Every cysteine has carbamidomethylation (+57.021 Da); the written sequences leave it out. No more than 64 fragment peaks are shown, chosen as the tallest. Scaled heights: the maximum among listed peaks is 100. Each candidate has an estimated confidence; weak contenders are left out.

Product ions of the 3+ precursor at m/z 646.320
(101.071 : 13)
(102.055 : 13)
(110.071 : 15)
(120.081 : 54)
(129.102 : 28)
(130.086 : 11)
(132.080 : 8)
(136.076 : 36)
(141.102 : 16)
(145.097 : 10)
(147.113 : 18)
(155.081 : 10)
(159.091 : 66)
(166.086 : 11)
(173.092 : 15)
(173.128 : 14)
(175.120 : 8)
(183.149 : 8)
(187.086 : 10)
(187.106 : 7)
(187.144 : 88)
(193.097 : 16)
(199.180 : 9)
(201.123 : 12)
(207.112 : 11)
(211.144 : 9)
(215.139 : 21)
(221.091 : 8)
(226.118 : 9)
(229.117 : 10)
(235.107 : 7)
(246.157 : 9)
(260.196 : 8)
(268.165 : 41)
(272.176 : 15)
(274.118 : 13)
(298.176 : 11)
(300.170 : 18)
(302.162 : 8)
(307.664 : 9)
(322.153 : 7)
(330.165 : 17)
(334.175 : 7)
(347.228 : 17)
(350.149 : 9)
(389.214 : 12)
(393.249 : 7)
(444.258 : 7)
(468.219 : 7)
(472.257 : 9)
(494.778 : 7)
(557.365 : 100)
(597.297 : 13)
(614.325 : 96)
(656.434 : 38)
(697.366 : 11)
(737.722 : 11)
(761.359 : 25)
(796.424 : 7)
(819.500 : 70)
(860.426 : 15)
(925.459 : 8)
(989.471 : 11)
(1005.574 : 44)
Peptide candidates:
  TIDWVSFVEVM[Oxidation]PQNQK: confident, 99%
PTMs: oxidation on M11 | Theoretical neutral mass: 1935.9400 Da | Intensity explained: 43% | Backbone bonds with an ion: 8 of 15 | Protein's organism: Mus musculus | Precursor neutral mass: 1935.938 Da
Fragment ions: [(147.11, "y1+"), (389.21, "y3+"), (614.33, "y5+"), (307.66, "y5++"), (761.36, "y6+"), (860.43, "y7+"), (989.47, "y8+"), (215.14, "b2+"), (330.17, "b3+"), (129.10, "y1-H2O+"), (130.09, "y1-NH3+"), (697.37, "y6-CH4SO+"), (597.30, "b5-H2O+"), (187.14, "a2+"), (334.18, "internal VSF"), (468.22, "internal PQNQ"), (101.07, "immonium Q"), (102.06, "immonium E"), (120.08, "immonium F"), (159.09, "immonium W")]
Likely interfering peptide: ATLWYVPLSLK (2+, m/z 645.88): b2+ 173.09, y2+ 260.20, y3+ 347.23, b4+ 472.26, y5+ 557.37, y6+ 656.43, y7+ 819.50, y8+ 1005.57

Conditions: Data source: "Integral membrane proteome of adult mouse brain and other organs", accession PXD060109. Sample origin: Mus musculus. The sample: genotype: wild type; material: lung; extract: integral membrane fraction (carbonate-extracted); time: adult. The proteins were cleaved with trypsin.